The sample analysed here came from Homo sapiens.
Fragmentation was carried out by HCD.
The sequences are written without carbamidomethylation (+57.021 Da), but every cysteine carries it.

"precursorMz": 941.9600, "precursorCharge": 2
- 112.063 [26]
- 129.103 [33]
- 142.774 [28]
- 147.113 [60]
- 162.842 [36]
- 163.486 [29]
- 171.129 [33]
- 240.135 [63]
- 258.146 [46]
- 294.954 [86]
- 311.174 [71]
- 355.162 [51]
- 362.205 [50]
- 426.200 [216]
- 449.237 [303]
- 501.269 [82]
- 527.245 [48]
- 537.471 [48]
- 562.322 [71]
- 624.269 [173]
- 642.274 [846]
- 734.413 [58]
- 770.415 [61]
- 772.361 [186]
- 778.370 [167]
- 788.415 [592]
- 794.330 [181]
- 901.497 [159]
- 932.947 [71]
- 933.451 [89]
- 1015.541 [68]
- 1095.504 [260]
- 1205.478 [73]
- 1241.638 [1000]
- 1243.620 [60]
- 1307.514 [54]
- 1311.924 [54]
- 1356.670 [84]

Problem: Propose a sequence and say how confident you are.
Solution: (pyro)-QKADTDPENLPEISSQK
Reliability: 99%

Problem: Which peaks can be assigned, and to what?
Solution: 129.103 [y1-18], 147.113 [y1], 240.135 [b2], 258.146 [y2-17], 311.174 [b3], 362.205 [y3], 426.200 [b4], 449.237 [y4], 527.245 [b5], 562.322 [y5], 624.269 [b6-18], 642.274 [b6], 770.415 [y7-18], 778.370 [y14-17^2], 788.415 [y7], 901.497 [y8], 932.947 [precursor-18^2], 933.451 [precursor-17^2], 1015.541 [y9], 1095.504 [b10], 1241.638 [y11], 1356.670 [y12]

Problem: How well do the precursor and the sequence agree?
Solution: The calculated value is m/z 941.9551, and the resulting error is +5.2 ppm.

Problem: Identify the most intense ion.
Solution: Ion: y11. m/z: 1241.638. Corresponds to the last 11 residues (PENLPEISSQK), charge 1+.